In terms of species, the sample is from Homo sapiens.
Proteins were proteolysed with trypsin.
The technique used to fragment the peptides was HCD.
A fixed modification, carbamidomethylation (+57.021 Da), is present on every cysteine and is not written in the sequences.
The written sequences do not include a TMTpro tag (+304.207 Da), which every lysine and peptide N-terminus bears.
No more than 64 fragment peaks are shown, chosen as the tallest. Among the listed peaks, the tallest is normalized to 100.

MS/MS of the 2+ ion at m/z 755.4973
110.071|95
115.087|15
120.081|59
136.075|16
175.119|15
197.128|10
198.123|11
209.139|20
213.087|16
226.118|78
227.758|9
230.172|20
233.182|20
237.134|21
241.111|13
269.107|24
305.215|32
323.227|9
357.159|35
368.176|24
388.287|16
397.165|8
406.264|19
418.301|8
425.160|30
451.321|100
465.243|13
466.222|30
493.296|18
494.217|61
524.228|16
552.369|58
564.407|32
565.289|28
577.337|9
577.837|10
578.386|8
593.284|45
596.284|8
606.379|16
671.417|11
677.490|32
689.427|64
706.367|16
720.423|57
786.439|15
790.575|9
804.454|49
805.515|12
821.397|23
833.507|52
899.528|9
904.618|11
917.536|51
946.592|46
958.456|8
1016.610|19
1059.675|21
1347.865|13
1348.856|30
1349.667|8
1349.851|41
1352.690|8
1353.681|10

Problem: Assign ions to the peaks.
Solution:
* 451.321 = y1 +K
* 564.407 = y2 +I
* 677.490 = y3 +L
* 790.575 = y4 +I
* 904.618 = y5 +N
* 406.264 = b1 +T
* 493.296 = b2 +S
* 606.379 = b3 +L
* 720.423 = b4 +N
* 833.507 = b5 +I
* 946.592 = b6 +L
* 1059.675 = b7 +I
* 578.386 = a3
* 805.515 = a5
* 305.215 = whole tag

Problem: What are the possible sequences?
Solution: TSLNILIK
Confidence in the match: confident, 99%

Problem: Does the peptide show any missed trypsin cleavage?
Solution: The peptide contains none.

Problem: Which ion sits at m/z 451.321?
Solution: m/z 451.321, ion y1, the last residue (K), charge 1+.

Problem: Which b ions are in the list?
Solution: b1, b2, b3, b4, b5, b6 and b7.

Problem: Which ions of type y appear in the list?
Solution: y1, y2, y3, y4 and y5.